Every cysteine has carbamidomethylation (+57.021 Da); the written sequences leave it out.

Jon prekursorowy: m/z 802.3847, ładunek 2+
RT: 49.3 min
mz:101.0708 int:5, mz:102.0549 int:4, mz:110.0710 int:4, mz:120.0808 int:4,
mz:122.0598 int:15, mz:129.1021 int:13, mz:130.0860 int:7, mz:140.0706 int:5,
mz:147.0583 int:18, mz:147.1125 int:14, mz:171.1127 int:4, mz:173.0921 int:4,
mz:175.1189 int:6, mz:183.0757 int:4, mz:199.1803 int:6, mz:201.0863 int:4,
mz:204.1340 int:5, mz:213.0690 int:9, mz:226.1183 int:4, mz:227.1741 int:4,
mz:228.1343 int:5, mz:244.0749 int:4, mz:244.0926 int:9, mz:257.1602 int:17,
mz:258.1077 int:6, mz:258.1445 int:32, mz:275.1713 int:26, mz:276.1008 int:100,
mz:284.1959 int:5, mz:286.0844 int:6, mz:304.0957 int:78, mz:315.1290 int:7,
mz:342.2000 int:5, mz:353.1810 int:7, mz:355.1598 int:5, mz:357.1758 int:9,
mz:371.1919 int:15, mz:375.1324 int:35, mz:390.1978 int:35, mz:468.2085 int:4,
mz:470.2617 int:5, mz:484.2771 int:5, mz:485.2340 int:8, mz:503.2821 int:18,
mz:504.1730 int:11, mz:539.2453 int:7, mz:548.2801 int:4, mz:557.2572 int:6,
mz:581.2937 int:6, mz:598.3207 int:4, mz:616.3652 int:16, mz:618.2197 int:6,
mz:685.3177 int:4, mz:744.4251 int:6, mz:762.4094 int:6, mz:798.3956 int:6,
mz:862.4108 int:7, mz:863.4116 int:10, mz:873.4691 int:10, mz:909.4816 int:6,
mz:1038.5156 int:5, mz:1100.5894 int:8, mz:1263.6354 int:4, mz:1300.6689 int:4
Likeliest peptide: [+43.0058]-MEAENLEQLIDQK
Assignment confidence: secure, 99%
Precursor error: -0.7 ppm; Intensity explained: 79%; Source protein: Laminin subunit gamma-1 (LAMC1, P11047); Protein positions: 1291-1303; Taxon: Homo sapiens; Neutral mass: 1602.755 Da
Explained peaks:
  147.1125 y1
  275.1713 y2
  390.1978 y3
  503.2821 y4
  616.3652 y5
  744.4251 y6
  873.4691 y7
  1100.5894 y9
  1300.6689 y11
  304.0957 b2
  375.1324 b3
  504.1730 b4
  618.2197 b5
  129.1021 y1-H2O
  130.0860 y1-NH3
  257.1602 y2-H2O
  258.1445 y2-NH3
  286.0844 b2-H2O
  147.0583 a1
  276.1008 a2
  173.0921 int(EA-CO)
  183.0757 int(EA-H2O)
  199.1803 int(LI-CO)
  201.0863 int(EA)
  227.1741 int(LI)
  228.1343 int(NL)
  244.0926 int(EN)
  258.1077 int(EQ)
  315.1290 int(AEN)
  342.2000 int(LID)
  353.1810 int(LEQ-H2O)
  357.1758 int(ENL)
  371.1919 int(LEQ)
  470.2617 int(QLID)
  484.2771 int(LEQL)
  485.2340 int(NLEQ)
  101.0708 Q immonium
  102.0549 E immonium

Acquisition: This sample is of Homo sapiens origin. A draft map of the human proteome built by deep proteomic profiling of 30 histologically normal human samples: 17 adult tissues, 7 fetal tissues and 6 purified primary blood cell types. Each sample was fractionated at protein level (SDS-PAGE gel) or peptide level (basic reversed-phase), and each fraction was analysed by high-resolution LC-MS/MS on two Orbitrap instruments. Conditions of this sample: clinical group: histologically normal; time: adult; material: lung; extract: SDS-PAGE gel protein fractionation; method: gel fractionation, LTQ Orbitrap Velos; fraction: 04. The digest was prepared with trypsin. The method of fragmentation was HCD.